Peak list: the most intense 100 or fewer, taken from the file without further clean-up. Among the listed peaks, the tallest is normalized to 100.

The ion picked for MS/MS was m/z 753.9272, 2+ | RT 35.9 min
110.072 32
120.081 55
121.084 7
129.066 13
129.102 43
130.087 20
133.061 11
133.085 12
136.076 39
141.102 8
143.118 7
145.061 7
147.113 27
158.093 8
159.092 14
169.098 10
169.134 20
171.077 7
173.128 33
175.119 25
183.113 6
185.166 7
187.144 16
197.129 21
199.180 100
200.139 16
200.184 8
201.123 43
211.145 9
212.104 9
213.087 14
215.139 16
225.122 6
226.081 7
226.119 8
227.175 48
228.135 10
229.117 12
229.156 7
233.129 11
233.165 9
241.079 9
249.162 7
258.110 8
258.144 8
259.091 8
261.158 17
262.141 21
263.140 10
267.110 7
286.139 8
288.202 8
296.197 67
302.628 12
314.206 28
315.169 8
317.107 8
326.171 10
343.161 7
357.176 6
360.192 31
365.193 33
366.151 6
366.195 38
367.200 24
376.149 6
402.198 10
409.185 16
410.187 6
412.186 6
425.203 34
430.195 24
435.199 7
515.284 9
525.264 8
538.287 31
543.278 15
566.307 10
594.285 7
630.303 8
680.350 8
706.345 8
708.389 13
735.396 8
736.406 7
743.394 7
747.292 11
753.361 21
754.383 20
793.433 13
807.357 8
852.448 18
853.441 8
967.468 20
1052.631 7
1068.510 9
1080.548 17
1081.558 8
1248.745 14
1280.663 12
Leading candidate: IISIIDGSGILYDK [99%]
Modifications: none
Theoretical neutral mass: 1505.8341 Da
Error: +3.8 ppm
Intensity explained: 37%
Backbone bonds with an ion: 10 of 13
Protein match: Glutamate dehydrogenase, putative (PF3D7_0802000, Q8IAM0)
Residues: 1001-1014
Stretches of unproven order: G7-S8, G9-I10
Peaks accounted for: 199.180 (a2), 296.197 (b3-H2O), 227.175 (b2), 129.102 (y1-H2O), 136.076 (immonium Y), 425.203 (y3), 538.287 (y4), 314.206 (b3), 147.113 (y1), 262.141 (y2), 130.087 (y1-NH3), 967.468 (y9), 852.448 (y8), 1080.548 (y10), 708.389 (y6), 1280.663 (y12), 317.107 (internal DGSG), 258.144 (internal SGI), 200.184 (a2 isotope), 286.139 (internal IDG), 315.169 (internal GSGI), 1081.558 (y10 isotope)

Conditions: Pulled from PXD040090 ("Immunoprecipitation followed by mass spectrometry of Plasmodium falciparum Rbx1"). Sample organism: Plasmodium falciparum 3D7. Digest: trypsin. Run on Q Exactive HF, fragmented with HCD.